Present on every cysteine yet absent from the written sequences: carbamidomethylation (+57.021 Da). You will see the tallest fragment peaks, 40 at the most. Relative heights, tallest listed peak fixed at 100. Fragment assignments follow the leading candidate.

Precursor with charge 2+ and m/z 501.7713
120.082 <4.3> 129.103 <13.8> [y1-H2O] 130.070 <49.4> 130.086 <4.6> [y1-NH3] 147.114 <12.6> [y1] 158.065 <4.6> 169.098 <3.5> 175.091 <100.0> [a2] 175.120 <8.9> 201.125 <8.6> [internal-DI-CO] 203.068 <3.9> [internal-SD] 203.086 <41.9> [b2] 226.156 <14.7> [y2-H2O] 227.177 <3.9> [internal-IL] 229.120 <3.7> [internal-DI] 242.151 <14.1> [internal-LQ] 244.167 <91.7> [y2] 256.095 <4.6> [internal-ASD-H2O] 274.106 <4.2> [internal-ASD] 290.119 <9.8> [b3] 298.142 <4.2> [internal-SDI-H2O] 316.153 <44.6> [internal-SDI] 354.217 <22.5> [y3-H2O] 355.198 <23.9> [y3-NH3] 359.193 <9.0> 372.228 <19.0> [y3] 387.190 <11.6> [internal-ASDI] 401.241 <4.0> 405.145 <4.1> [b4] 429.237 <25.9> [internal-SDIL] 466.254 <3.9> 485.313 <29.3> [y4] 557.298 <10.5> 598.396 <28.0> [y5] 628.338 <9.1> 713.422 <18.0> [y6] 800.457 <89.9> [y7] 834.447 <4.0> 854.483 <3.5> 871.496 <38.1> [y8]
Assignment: MASDILQPK [very high, 99%]
Chemical formula: C43H75N11O14S
Precursor error: +6.5 ppm
Share of listed intensity explained: 86%
From protein: Delta(3,5)-Delta(2,4)-dienoyl-CoA isomerase, mitochondrial (ECH1, Q13011)
Measured neutral mass: 1001.528 Da

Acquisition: Organism of origin: Homo sapiens. Spectra were acquired by HCD fragmentation.